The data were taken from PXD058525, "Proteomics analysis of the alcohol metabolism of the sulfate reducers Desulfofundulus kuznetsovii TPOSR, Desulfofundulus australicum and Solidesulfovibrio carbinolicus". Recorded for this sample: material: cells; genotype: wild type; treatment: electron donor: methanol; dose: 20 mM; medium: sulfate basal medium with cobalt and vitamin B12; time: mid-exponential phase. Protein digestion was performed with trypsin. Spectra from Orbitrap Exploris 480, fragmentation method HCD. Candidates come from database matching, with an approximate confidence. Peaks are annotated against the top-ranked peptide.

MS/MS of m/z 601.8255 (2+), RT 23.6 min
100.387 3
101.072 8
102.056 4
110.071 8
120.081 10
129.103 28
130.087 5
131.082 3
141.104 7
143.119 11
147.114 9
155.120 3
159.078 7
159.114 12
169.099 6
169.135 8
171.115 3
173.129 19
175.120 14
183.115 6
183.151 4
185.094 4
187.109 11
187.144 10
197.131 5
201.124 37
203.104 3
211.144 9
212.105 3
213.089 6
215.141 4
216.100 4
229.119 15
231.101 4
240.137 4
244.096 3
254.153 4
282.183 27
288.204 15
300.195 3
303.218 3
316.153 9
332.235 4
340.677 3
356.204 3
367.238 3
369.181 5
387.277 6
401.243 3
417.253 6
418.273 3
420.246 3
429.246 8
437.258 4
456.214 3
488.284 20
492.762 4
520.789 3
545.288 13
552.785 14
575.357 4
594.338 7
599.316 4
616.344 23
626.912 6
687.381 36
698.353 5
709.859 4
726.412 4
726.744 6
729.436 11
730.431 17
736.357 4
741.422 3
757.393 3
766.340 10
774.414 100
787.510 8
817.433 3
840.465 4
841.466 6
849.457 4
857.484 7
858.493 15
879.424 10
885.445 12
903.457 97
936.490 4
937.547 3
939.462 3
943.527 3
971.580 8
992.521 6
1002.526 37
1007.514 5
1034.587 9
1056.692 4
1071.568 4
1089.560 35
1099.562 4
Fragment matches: 175.120 (y1 +R); 288.204 (y2 +L); 488.284 (y4 +AE); 616.344 (y5 +Q); 687.381 (y6 +A); 774.414 (y7 +S); 903.457 (y8 +E); 1002.526 (y9 +V); 1089.560 (y10 +S); 545.288 (y10 2+); 201.124 (b2 +LS); 300.195 (b3 +V); 599.316 (y5-NH3); 757.393 (y7-NH3); 885.445 (y8-H2O); 492.762 (y9-H2O 2+); 183.115 (b2-H2O); 282.183 (b3-H2O); 173.129 (a2); 131.082 (int(SA-CO)); 159.078 (int(SA)); 159.114 (int(SV-CO)); 169.099 (int(SV-H2O)); 187.109 (int(SV)); 229.119 (int(VE)); 316.153 (int(SVE)); 101.072 (Q immonium); 102.056 (E immonium)
Best match: LSVESAQAELR 0.99
Modified residues: none
Formula: C50H87N15O19
Mass error: +5.1 ppm
Explained intensity: 58%
Cleavages seen: 9 of 10
Source protein: Efflux RND transporter periplasmic adaptor subunit (C3Y92_16865, A0A4P6HQ36)
Protein positions: 109-119